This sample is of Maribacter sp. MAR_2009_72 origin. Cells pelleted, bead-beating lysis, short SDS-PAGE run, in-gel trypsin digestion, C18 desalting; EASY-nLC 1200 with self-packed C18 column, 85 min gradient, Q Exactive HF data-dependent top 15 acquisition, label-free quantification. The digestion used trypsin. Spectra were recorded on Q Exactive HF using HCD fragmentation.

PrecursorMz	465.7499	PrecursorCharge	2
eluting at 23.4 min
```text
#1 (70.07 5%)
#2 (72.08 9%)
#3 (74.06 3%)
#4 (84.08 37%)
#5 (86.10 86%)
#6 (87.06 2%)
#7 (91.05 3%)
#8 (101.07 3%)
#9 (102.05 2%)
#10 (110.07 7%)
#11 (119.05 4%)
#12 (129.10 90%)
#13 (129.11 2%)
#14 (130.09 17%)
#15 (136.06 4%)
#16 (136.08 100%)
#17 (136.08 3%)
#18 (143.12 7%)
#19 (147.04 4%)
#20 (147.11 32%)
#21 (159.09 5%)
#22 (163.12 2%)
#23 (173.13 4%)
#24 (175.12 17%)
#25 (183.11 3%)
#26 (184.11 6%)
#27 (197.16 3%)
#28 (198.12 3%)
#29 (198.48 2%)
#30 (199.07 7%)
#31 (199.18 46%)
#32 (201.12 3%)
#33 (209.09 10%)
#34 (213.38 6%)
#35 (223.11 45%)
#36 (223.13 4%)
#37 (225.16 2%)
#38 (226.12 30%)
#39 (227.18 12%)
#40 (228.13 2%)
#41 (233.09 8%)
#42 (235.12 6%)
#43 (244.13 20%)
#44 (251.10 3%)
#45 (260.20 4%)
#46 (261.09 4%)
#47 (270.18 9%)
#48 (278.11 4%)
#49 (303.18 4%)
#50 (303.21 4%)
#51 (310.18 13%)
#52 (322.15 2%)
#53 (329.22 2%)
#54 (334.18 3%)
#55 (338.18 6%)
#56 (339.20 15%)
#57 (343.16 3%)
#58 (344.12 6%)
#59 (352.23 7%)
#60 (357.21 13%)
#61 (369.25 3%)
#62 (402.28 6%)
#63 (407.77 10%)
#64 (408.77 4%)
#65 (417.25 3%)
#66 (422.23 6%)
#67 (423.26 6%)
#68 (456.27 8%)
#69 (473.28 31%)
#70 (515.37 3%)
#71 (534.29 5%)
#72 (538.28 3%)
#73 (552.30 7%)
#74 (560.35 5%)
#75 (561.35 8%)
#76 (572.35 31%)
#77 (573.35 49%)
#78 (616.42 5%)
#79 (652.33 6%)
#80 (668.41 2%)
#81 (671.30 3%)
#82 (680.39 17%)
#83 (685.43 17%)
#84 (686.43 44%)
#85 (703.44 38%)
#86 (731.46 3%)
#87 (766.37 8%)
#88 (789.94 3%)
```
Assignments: [(136.08, "Y immonium"), (129.10, "y1-H2O"), (86.10, "L/I immonium"), (223.11, "a2"), (84.08, "K-NH3 immonium"), (147.11, "y1"), (680.39, "y5"), (130.09, "y1-NH3"), (233.09, "b2-H2O"), (766.37, "b6-H2O"), (552.30, "y4"), (423.26, "y3"), (422.23, "y6^2"), (534.29, "y4-H2O"), (260.20, "y2"), (251.10, "b2"), (671.30, "b5"), (102.05, "E immonium")]
Proposed peptide: SYKEYLK
P(correct): 99%
Alternative assignments: n/a
Monoisotopic mass: 929.4858 Da
Backbone bonds with an ion: 6 of 6
Measured neutral mass: 929.485 Da
Likely interfering peptide: DKLVGIQR (2+, m/z 464.78): y1 175.12, b2 244.13, y2 303.18, b3 357.21, y4 473.28, y5 572.35, y6 685.43